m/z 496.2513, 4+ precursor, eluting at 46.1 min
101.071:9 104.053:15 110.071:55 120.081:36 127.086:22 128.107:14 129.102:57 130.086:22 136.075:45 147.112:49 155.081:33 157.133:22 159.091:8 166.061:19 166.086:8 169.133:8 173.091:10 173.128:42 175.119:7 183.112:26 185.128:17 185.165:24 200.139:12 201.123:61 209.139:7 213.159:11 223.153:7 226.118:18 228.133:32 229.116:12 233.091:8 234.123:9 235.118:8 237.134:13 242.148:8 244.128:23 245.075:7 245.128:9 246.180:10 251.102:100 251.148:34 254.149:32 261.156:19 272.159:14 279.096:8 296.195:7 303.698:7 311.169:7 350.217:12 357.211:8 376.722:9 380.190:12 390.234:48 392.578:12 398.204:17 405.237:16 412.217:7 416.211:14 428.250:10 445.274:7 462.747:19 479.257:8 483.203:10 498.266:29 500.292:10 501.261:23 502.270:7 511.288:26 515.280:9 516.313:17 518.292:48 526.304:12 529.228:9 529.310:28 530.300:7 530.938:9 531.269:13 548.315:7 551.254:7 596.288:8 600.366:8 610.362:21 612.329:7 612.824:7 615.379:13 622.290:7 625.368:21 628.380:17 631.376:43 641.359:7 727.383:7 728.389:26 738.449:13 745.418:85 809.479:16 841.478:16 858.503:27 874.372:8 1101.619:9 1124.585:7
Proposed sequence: DYIHVMDLADGHVAALNK
ID confidence: 0.99
Competing matches: n/a
Chemical formula: C87H136N24O27S | Monoisotopic mass: 1980.9727 Da | Mass error: +1.7 ppm | Taxon: Arabidopsis thaliana | Stretches of unproven order: D1-Y2, V5-M6, A15-L16
What each peak is:
- 104.05: M immonium
- 110.07: H immonium
- 129.10: y1-H2O+
- 130.09: y1-NH3+
- 136.08: Y immonium
- 147.11: y1+
- 242.15: VAA internal
- 244.13: y2-NH3+
- 251.10: a2+
- 261.16: y2+
- 279.10: b2+
- 350.22: IHV internal
- 357.21: y3-NH3+
- 376.72: y7++
- 405.24: y8++
- 428.25: y4-NH3+
- 445.27: y4+
- 462.75: y9++
- 483.20: HVMD internal
- 498.27: y10++
- 516.31: y5+
- 530.94: y15+++
- 531.27: y15+++ 13C
- 612.33: y12++
- 615.38: y6+
- 727.38: y14++
- 874.37: b7+
Probably mixed in: VTALSGVLNLQGSVK (3+), giving b2+ 201.12, y2+ 246.18, b3+ 272.16, y4+ 390.23, y5+ 518.29, y6+ 631.38, y7+ 745.42, y8+ 858.50, y11+ 1101.62

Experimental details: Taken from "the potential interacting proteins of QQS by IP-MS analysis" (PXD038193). Taxonomy: Arabidopsis thaliana. The sample: material: anthers; time: flower stage 12-15; genotype: QQS overexpression (35S:QQS-Flag); extract: anti-FLAG immunoprecipitation. Cleaved with trypsin. Data were collected with HCD fragmentation on LTQ.